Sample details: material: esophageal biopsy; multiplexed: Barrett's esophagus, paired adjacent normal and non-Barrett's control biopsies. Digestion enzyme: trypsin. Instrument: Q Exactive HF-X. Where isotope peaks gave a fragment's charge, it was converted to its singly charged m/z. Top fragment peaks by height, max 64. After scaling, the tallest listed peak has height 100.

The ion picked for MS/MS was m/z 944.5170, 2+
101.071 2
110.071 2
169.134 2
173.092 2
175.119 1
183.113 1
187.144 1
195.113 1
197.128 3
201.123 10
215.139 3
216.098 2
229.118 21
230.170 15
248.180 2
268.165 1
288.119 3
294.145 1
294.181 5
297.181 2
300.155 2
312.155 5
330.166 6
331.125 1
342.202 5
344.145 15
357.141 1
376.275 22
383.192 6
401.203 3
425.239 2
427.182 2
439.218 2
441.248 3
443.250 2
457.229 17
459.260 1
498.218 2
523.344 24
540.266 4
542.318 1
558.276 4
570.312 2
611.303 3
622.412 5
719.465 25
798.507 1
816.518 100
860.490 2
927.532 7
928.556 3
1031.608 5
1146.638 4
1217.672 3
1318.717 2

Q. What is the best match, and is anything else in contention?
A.
#1 LDLDLTADSQPPVFK[TMT6plex] (99%)

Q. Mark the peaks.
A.
ion	m/z
imm. Q	101.071
int PV-CO	169.134
int TA	173.092
int LT-CO	187.144
int PP	195.113
int PV	197.128
a2	201.123
int LT	215.139
int SQ	216.098
b2	229.118
cleaved tag	230.170
int TAD	288.119
int PPV	294.181
int DLT-H2O	312.155
int DLT	330.166
int DSQ	331.125
b3	342.202
int DLD	344.145
y1	376.275
int DLTA	401.203
b4-H2O	439.218
int PPVF	441.248
int LDLT	443.250
b4	457.229
y2	523.344
a5	542.318
b5	570.312
y3	622.412
y4	719.465
y5	816.518
y7	1031.608
y8	1146.638
y9	1217.672
y10	1318.717